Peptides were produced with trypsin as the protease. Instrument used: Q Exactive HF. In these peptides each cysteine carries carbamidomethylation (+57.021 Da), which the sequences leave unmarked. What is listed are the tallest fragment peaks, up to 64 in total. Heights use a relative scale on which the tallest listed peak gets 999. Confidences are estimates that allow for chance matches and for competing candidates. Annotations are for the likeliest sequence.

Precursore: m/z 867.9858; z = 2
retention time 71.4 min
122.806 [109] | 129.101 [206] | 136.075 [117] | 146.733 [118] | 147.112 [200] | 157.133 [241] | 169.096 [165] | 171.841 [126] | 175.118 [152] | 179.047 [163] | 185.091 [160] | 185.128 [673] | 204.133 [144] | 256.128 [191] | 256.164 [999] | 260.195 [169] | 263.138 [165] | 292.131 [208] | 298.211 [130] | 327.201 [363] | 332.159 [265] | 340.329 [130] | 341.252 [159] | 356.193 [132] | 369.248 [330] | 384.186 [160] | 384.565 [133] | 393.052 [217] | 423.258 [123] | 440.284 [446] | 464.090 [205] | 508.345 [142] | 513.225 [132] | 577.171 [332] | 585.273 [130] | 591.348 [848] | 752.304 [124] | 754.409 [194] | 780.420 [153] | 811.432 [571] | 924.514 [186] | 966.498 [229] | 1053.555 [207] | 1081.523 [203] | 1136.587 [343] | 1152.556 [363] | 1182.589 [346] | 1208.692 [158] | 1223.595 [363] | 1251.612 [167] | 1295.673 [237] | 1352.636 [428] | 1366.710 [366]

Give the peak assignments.
129.101 y1-18, 136.075 imm Y, 147.112 y1, 157.133 a2, 169.096 PA internal, 185.128 b2, 256.164 b3, 260.195 y2, 298.211 LAI internal, 332.159 YPA internal, 341.252 a4, 369.248 b4, 423.258 y3, 440.284 b5, 591.348 y5, 754.409 y6, 811.432 y7, 924.514 y8, 1053.555 y9, 1182.589 y10, 1295.673 y11, 1366.710 y12

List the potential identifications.
ALAIAIEEIGYPAYIK
Reliability: confident, 99%